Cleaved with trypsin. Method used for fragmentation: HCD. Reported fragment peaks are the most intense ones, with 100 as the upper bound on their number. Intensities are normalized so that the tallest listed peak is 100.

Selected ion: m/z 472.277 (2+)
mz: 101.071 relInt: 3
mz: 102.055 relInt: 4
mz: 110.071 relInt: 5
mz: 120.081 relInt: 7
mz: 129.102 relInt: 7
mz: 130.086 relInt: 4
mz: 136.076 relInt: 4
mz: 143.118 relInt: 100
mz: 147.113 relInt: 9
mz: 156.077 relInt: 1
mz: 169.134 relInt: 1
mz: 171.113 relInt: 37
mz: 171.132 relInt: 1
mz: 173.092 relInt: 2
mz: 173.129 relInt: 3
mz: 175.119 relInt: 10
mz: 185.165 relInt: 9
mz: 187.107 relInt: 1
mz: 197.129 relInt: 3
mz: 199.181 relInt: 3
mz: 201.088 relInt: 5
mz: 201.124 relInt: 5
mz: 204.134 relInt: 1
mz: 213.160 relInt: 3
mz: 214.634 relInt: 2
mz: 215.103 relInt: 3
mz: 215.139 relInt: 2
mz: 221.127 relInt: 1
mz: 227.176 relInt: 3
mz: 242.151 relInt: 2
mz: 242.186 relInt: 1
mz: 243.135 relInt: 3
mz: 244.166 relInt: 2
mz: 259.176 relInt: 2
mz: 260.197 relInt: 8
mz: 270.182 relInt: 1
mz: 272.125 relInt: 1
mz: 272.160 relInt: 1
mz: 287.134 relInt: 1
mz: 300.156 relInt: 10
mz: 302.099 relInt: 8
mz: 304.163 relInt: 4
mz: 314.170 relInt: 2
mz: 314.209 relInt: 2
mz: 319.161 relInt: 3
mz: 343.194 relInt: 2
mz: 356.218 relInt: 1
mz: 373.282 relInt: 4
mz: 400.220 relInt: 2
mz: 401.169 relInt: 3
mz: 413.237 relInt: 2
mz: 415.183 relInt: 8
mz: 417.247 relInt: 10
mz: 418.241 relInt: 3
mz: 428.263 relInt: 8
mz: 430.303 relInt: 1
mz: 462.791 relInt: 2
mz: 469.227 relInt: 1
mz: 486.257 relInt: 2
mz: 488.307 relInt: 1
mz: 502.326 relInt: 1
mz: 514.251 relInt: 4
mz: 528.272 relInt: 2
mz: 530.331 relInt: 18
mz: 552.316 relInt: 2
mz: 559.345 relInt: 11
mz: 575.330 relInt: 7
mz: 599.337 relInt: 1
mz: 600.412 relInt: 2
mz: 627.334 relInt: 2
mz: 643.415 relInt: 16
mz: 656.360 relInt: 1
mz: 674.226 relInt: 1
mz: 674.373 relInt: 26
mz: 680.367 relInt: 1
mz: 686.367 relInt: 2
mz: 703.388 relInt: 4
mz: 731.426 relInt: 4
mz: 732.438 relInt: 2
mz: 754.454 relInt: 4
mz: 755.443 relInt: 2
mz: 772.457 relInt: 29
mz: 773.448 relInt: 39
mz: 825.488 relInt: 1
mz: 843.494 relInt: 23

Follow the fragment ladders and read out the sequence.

The precursor at m/z 472.277, charge 2+, has a neutral mass of 942.539 Da.

y series, C-terminal end first, starting from the mass of water plus a proton (19.018):
y1 147.113: +128.095 = K
y2 260.197: +113.084 = L/I
y3 373.282: +113.085 = L/I
y4 502.326: +129.044 = E
y5 559.345: +57.019 = G
y6 674.373: +115.028 = D
y7 773.448: +99.075 = V
The whole peptide (MH+) lies 170.10 above the last y ion, matching perhaps A + V, or G + L/I (order unknown)

b ladder, starting at 1.007 for a proton, read from the N-terminus:
b2 171.113: +170.106 = perhaps A + V, or G + L/I (order unknown)
b3 270.182: +99.069 = V

The steps fix (170.106 Da)VDGELLK, where a mass stands for residues that they leave open. L is written for L/I.

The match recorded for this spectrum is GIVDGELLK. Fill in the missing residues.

- GI: calculated 170.106, observed 170.106
Total: 942.539 Da calculated, 942.539 Da from the precursor.

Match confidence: confident, 99%
Ions assigned:
| m/z | ion |
|---|---|
| 143.12 | a2 |
| 773.45 | y7 |
| 171.11 | b2 |
| 674.37 | y6 |
| 559.35 | y5 |
| 185.17 | int(IV-CO) |
| 147.11 | y1 |
| 260.20 | y2 |
| 302.10 | int(DGE) |
| 415.18 | int(DGEL) |
| 129.10 | y1-H2O |
| 102.06 | immonium E |
| 130.09 | y1-NH3 |
| 373.28 | y3 |
| 213.16 | int(IV) |
| 401.17 | int(VDGE) |
| 215.10 | int(VD) |
| 199.18 | int(LL-CO) |
| 243.14 | int(EL) |
| 227.18 | int(LL) |
| 215.14 | int(EL-CO) |
| 187.11 | int(VD-CO) |
| 242.19 | a3 |
| 270.18 | b3 |
| 356.22 | int(ELL) |
| 272.13 | int(VDG) |
| 656.36 | y6-H2O |
| 502.33 | y4 |
Further peaks fit a co-eluting peptide: VAELLLER (2+), giving y1 175.12, b3 300.16, y2 304.16, y3 417.25, y4 530.33, y5 643.42, y6 772.46, y7 843.49